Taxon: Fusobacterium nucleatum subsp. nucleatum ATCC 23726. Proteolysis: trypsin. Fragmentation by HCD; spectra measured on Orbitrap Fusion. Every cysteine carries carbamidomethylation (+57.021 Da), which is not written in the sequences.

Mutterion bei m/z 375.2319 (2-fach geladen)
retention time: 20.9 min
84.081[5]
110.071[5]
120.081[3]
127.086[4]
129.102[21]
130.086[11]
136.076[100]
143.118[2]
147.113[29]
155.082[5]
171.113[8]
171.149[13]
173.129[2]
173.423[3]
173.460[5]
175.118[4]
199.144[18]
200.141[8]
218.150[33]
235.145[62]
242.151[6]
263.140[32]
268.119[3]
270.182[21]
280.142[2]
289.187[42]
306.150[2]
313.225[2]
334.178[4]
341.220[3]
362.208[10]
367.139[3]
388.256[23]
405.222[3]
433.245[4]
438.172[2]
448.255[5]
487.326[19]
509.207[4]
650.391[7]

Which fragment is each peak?
147.113: y_1
218.150: y_2
289.187: y_3
388.256: y_4
487.326: y_5
650.391: y_6
263.140: b_2
362.208: b_3
129.102: y_1-H2O
130.086: y_1-NH3
200.141: y_2-H2O
235.145: a_2
143.118: internal VA-CO
171.113: internal VA
171.149: internal VV-CO
199.144: internal VV
242.151: internal VAA
270.182: internal VVA
341.220: internal VVAA
433.245: internal YVVA
84.081: immonium K-NH3
136.076: immonium Y

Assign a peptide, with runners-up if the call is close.
VYVVAAK
ID confidence: 99%
Runners-up: -

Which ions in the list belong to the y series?
y1, y2, y3, y4, y5 and y6.